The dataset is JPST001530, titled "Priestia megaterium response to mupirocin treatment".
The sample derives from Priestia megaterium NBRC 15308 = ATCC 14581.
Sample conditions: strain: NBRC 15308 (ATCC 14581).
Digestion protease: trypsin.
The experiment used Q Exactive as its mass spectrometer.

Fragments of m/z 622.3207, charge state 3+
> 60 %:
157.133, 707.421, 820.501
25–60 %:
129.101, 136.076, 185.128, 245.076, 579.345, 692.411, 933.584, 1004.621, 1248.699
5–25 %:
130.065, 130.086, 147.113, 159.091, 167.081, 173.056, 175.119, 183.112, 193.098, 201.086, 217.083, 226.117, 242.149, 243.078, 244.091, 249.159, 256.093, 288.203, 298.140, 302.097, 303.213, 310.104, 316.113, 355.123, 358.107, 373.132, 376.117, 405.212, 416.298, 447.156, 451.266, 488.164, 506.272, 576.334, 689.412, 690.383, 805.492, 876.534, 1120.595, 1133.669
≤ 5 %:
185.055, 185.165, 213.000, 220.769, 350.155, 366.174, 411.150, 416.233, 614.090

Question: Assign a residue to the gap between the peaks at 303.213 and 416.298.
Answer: Subtraction gives 113.085, which matches the residue mass of leucine or isoleucine (L/I) (113.084).

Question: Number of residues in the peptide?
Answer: The peptide is 16 residues long.

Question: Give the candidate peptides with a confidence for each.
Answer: IAGDEMDEAIIQYIRK (99%)

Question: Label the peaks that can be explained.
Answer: 147.11: y1; 303.21: y2; 416.30: y3; 707.42: y5; 820.50: y6; 933.58: y7; 1004.62: y8; 1133.67: y9; 1248.70: y10; 185.13: b2; 242.15: b3; 129.10: y1-H2O; 130.09: y1-NH3; 157.13: a2; 173.06: GD internal; 201.09: EA internal; 217.08: DE-CO internal; 244.09: AGD internal; 245.08: DE internal; 302.10: GDE internal; 316.11: DEA internal; 358.11: DEM-H2O internal; 373.13: AGDE internal; 376.12: DEM internal; 405.21: IQY internal; 447.16: MDEA internal; 136.08: immonium Y